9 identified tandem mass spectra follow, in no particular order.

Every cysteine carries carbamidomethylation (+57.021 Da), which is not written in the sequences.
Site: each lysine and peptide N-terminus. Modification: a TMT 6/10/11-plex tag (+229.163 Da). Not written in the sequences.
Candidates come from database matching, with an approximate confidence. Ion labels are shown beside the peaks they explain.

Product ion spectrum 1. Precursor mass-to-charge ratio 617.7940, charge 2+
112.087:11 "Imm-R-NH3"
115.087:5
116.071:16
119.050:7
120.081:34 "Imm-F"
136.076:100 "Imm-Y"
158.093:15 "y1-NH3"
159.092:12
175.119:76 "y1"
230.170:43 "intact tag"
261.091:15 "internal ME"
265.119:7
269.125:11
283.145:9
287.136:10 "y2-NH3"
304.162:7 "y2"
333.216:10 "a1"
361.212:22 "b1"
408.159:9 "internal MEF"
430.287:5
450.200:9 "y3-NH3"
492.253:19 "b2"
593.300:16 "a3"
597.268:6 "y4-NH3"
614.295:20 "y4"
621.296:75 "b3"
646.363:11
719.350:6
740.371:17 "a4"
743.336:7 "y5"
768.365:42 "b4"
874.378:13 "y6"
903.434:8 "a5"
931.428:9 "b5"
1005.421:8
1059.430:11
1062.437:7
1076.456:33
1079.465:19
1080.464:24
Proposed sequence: MMEFYER (confidence 99%)
Elemental formula: C52[13C]4H84N11[15N]O15S2; Calculated mass: 1233.5725 Da; Bonds covered: 6 of 6

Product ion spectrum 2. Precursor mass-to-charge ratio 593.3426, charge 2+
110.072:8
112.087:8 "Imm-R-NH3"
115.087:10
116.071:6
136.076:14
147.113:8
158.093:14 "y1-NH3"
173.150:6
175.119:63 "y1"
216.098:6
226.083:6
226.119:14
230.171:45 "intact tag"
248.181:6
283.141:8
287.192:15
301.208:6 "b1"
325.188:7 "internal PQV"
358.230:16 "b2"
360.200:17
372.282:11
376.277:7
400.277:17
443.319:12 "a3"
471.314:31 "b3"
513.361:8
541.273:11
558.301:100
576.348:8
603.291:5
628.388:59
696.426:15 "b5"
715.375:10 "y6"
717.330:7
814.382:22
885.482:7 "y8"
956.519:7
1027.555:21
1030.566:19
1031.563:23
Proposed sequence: AGLPQVTDR (confidence 99%)
Elemental formula: C48[13C]4H89N14[15N]O16; Calculated mass: 1184.6716 Da; Bonds covered: 5 of 8

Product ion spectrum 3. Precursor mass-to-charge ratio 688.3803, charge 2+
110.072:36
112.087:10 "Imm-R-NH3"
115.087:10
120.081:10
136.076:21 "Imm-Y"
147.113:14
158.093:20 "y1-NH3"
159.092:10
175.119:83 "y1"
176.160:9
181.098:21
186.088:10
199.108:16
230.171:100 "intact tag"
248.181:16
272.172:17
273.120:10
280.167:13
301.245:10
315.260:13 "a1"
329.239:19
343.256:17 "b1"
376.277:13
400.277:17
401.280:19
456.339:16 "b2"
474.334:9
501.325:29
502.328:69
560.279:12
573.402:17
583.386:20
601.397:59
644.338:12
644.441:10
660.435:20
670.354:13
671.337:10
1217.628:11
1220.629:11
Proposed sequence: LIQENNPYR (confidence 90%)
Elemental formula: C58[13C]4H99N16[15N]O18; Calculated mass: 1374.7459 Da; Bonds covered: 3 of 8

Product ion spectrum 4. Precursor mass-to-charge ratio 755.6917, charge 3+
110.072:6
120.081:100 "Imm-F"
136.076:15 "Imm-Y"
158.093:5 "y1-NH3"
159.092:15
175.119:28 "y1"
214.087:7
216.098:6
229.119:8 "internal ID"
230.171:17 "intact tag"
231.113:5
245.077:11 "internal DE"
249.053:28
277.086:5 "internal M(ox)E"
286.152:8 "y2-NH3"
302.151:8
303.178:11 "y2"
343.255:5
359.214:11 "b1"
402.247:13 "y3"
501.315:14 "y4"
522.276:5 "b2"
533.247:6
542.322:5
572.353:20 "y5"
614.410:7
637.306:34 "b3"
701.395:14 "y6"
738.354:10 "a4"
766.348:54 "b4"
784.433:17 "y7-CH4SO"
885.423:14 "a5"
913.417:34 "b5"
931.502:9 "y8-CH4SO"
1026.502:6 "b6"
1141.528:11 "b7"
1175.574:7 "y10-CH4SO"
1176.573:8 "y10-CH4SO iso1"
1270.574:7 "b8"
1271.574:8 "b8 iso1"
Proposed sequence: EYDEFIDEFM(ox)EAVVQR (confidence 99%)
Elemental formula: C98[13C]4H150N21[15N]O34S; Calculated mass: 2264.0510 Da; Bonds covered: 14 of 15

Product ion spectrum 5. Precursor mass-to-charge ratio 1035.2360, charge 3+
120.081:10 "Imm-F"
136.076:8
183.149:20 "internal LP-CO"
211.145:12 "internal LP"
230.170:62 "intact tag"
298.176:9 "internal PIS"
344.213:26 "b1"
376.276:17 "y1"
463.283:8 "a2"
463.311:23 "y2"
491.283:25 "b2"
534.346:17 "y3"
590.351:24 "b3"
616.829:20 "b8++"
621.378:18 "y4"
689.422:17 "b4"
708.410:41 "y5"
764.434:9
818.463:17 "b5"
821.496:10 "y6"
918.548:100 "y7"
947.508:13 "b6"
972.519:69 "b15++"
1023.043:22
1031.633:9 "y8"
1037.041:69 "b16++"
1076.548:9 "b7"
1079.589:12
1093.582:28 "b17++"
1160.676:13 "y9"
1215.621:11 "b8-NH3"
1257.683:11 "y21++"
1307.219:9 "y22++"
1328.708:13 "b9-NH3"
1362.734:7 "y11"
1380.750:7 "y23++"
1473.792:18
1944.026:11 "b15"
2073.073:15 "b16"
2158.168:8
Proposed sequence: NFVVEEERLPISVSDEIPLSSASK (confidence 99%)
Elemental formula: C132[13C]8H229N31[15N]2O45; Calculated mass: 3102.6854 Da; Bonds covered: 18 of 23

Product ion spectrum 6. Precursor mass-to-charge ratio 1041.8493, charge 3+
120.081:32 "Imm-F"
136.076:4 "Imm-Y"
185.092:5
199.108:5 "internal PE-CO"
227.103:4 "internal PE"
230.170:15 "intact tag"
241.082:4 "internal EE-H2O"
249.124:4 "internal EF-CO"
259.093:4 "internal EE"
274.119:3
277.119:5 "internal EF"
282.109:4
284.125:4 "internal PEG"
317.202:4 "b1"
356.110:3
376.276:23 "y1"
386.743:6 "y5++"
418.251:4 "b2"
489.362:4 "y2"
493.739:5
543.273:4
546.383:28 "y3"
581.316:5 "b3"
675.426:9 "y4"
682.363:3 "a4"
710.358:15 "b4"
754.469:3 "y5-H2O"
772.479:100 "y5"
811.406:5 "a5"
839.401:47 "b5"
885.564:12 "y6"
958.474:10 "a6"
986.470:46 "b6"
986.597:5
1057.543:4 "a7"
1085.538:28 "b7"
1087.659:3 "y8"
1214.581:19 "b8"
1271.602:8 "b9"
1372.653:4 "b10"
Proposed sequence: STYEEFVEGTGSFEEDTTLPEGLK (confidence 99%)
Elemental formula: C133[13C]8H213N27[15N]2O50; Calculated mass: 3122.5225 Da; Bonds covered: 17 of 23

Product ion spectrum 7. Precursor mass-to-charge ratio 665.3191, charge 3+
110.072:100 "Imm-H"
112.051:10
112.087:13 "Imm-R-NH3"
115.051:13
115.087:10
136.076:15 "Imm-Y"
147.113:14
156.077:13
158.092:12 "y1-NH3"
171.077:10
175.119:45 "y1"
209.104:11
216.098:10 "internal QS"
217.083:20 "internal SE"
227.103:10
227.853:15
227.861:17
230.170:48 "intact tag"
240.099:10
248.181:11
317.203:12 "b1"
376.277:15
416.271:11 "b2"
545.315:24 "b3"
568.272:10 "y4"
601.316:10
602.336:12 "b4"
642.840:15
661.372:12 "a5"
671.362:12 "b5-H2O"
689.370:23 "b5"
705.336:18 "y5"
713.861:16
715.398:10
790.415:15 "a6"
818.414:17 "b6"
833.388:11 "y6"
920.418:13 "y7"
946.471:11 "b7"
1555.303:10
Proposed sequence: SVEGSEQQSQHTYER (confidence 99%)
Elemental formula: C79[13C]4H129N24[15N]O32; Calculated mass: 1992.9340 Da; Bonds covered: 12 of 14

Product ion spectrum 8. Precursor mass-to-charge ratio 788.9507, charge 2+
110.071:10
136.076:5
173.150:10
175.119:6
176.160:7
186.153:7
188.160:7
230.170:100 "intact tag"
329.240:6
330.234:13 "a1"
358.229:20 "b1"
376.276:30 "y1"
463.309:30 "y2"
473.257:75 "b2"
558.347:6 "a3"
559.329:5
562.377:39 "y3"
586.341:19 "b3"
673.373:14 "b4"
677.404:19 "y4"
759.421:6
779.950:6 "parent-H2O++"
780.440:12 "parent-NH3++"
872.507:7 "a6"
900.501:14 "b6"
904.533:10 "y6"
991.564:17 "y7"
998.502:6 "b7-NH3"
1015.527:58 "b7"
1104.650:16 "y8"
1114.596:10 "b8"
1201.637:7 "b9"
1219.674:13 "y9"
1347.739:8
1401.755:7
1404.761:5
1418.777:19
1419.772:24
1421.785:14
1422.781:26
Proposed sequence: QDLSNLDVSK (confidence 99%)
Elemental formula: C62[13C]8H119N15[15N]2O23; Calculated mass: 1575.8874 Da; Bonds covered: 8 of 9

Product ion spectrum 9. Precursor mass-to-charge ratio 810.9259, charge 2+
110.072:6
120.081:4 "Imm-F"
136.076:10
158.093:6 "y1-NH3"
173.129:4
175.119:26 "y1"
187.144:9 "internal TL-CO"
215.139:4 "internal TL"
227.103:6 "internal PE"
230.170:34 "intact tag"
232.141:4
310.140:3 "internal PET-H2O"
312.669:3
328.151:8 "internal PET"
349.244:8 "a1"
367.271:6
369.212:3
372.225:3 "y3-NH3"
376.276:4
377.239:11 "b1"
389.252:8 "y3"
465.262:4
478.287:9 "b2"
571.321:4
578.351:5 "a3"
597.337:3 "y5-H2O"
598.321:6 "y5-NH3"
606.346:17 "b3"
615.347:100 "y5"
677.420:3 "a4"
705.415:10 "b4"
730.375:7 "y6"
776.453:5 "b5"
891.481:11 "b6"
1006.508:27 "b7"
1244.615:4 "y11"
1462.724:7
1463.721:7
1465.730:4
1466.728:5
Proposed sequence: FTQVADDPETLR (confidence 99%)
Elemental formula: C68[13C]4H114N17[15N]O24; Calculated mass: 1619.8358 Da; Bonds covered: 9 of 11

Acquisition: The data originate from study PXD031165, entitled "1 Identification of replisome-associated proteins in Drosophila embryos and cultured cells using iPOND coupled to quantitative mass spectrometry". The biological material was derived from Drosophila melanogaster. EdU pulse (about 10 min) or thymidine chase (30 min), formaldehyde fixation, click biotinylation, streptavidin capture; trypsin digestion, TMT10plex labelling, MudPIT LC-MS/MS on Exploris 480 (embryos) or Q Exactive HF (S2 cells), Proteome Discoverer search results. Conditions of this sample: extract: iPOND streptavidin pull-down of EdU-labelled nascent chromatin; multiplexed conditions: EdU pulse and thymidine chase replicates. The proteins had been digested by trypsin. Which fragmentation method? HCD.